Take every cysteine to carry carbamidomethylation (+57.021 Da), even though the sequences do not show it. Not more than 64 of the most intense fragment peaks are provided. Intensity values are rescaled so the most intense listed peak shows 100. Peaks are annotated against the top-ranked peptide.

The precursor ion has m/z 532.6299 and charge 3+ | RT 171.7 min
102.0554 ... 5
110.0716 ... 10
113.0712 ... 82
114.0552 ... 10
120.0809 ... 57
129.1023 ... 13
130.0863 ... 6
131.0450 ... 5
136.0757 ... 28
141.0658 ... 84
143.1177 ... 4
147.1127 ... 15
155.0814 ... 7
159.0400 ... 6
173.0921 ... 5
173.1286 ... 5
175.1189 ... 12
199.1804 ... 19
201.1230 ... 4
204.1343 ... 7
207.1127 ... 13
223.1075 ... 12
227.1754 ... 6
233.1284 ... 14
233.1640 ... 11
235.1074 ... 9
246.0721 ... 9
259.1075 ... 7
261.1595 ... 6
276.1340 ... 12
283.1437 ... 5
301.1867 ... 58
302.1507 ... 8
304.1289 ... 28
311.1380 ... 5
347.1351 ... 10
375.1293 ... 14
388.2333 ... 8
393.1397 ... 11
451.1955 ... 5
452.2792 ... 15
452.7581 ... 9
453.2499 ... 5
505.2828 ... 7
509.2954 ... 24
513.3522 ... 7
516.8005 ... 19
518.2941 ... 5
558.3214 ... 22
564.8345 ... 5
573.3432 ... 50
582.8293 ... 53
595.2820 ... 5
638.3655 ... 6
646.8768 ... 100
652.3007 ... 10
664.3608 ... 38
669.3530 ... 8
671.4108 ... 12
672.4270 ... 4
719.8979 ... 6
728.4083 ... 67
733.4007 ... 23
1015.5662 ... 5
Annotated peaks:
y(1) +K 147.1127
y(4) +PIR 513.3522
y(7)++ +AYR 452.2792
y(8)++ +E 516.8005
y(9)++ +L 573.3432
y(10)++ +F 646.8768
y(11)++ +Y 728.4083
b(1) +(+43.01)-P 141.0658
b(2) +Y 304.1289
b(3) +F 451.1955
y(1)-H2O 129.1023
y(1)-NH3 130.0863
y(8)-NH3 1015.5662
y(9)-NH3++ 564.8345
y(10)-NH3++ 638.3655
y(11)-NH3++ 719.8979
a(1) 113.0712
a(2) 276.1340
internal-AY-CO 207.1127
internal-FL-CO 233.1640
internal-AY 235.1074
internal-FL 261.1595
internal-YF-CO 283.1437
internal-YF 311.1380
immonium E 102.0554
immonium F 120.0809
immonium Y 136.0757
Leading candidate: (+43.01)-PYFLEAYRPIRK (0.99)
Modified residues: carbamylation on the N-terminus
Precursor mass error: +3.7 ppm
Organism: Homo sapiens
Stretches of unproven order: A6-R8, P9-R11

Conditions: The sample is from Homo sapiens. Conditions of this sample: material: cell line; strain: SNU119. The enzyme used for digestion was trypsin. Fragmentation type: HCD.